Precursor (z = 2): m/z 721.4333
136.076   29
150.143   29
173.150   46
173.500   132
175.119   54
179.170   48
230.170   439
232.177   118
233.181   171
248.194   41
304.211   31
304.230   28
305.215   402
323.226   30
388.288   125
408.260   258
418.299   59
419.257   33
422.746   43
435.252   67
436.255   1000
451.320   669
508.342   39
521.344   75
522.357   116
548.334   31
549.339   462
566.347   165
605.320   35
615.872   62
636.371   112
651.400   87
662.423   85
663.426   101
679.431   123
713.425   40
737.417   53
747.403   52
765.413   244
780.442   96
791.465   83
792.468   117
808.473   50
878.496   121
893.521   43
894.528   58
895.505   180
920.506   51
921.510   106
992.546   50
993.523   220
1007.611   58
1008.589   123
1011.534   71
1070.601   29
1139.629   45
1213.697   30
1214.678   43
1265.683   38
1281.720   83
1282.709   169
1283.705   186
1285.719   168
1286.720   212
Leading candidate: (tmtpro)-MIIEEAK(tmtpro)
Confidence: 99%
Next best: nothing close
Modified residues: a TMTpro tag on the N-terminus and a TMTpro tag on K7
Molecular formula: C52[13C]14H114N10[15N]4O18S
Error: +0.9 ppm
Matched intensity: 42%
Neutral mass: 1440.852 Da
Fragment assignments: 305.215: cleaved tag, 408.260: a1, 436.255: b1, 451.320: y1, 521.344: a2, 522.357: y2, 549.339: b2, 651.400: y3, 662.423: b3, 780.442: y4, 791.465: b4, 893.521: y5, 920.506: b5

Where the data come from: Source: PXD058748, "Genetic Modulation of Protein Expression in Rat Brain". Source organism: Rattus norvegicus. Proteolysis was carried out with trypsin. The measurements used Orbitrap Fusion as the mass spectrometer and HCD for fragmentation.